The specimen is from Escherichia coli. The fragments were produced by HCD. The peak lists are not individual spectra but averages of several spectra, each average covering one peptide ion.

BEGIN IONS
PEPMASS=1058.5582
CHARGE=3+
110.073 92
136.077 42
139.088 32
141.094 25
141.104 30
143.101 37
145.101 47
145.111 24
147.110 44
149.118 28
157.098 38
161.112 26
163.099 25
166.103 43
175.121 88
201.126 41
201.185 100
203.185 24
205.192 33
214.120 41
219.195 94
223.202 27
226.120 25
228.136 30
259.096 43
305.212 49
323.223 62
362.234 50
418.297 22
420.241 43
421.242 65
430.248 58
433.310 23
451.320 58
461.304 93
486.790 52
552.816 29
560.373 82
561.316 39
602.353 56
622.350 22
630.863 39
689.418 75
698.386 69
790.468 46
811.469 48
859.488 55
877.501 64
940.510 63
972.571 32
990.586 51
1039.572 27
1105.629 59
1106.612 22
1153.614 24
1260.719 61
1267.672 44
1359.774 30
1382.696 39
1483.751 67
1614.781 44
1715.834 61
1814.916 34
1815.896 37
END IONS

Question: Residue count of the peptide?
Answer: 26 residues long.

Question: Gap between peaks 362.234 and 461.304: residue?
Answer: Observed difference: 99.070. Matching residue: valine (V). Residue mass: 99.068.

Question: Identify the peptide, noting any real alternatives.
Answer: (itraq8)-GVVETSLNVGVVTMTDNNVEIHC(cam)LIR - 0.99

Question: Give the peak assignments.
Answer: 110.073 = imm(H), 157.098 = int VG, 175.121 = y1, 201.126 = int SL, 214.120 = int NV, 228.136 = int LN, 305.212 = whole tag, 362.234 = b1, 433.310 = a2, 461.304 = b2, 560.373 = b3, 561.316 = y4, 689.418 = b4, 698.386 = y5, 790.468 = b5, 811.469 = y6, 859.488 = b6-H2O, 877.501 = b6, 940.510 = y7, 972.571 = b7-H2O, 990.586 = b7, 1039.572 = y8, 1153.614 = y9, 1260.719 = b10, 1267.672 = y10, 1359.774 = b11, 1382.696 = y11, 1483.751 = y12, 1614.781 = y13, 1715.834 = y14, 1814.916 = y15, 1815.896 = y15 13C

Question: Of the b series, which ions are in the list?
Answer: b1, b2, b3, b4, b5, b6, b7, b10 and b11.

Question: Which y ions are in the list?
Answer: y1, y4, y5, y6, y7, y8, y9, y10, y11, y12, y13, y14 and y15.

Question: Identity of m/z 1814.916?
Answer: m/z 1814.916 is due to y15, that is, the last 15 residues (VTMTDNNVEIHCLIR), charge 1+.

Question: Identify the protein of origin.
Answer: Cytosol non-specific dipeptidase (pepD, P15288), residues 340 to 365.